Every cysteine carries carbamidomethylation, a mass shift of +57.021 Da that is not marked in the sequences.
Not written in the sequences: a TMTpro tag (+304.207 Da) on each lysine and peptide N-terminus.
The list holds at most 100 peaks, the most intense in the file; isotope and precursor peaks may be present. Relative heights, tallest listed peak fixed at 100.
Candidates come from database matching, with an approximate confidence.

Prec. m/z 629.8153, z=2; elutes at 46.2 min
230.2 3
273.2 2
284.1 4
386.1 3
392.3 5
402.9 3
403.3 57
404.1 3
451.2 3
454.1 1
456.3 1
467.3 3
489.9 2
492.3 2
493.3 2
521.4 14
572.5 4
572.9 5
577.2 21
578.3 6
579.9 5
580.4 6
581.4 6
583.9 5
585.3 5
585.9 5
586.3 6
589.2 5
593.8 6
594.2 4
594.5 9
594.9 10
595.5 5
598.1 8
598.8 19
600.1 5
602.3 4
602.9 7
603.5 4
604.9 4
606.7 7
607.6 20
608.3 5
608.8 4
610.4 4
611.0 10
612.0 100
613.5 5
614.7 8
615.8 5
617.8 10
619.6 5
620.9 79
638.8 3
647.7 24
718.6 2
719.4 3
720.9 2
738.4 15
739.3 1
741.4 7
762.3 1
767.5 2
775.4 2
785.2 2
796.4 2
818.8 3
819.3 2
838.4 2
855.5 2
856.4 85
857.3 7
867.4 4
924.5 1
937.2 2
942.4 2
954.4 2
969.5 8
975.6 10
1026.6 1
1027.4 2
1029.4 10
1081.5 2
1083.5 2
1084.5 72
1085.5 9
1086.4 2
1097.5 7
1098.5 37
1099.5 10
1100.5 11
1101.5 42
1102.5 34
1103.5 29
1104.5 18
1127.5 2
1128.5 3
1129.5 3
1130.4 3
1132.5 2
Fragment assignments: b1 = 392.3 | y3 = 403.3 | y3+i = 404.1 | a2 = 493.3 | b2 = 521.4 | precursor-18^2 = 620.9 | y6 = 738.4 | y6+i = 739.3 | b4 = 741.4 | b5-18 = 838.4 | b5 = 856.4 | b5+i = 857.3 | y7 = 867.4 | b6 = 969.5 | b7 = 1084.5 | b7+i = 1085.5
Proposed sequence: SEGYDLDR (confidence 99%)
Modifications: only the fixed ones; Molecular formula: C47[13C]7H84N12[15N]2O20; Monoisotopic mass: 1257.6162 Da; Error: -0.1 ppm; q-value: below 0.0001; Protein: Phosphoserine phosphatase (KY5_4351c, A0A291QCD5); Location: 179-186; Observed mass: 1257.616 Da

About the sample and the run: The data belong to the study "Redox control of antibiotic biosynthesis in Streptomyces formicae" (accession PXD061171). Species of origin: Streptomyces formicae. Recorded for this sample: material: whole-cell biomass; medium: SFM agar; time: 5 days growth. The protease here was trypsin. Instrument used: Orbitrap Eclipse. Fragmentation used: CID. MS2 resolution: low (0.5 m/z tolerance).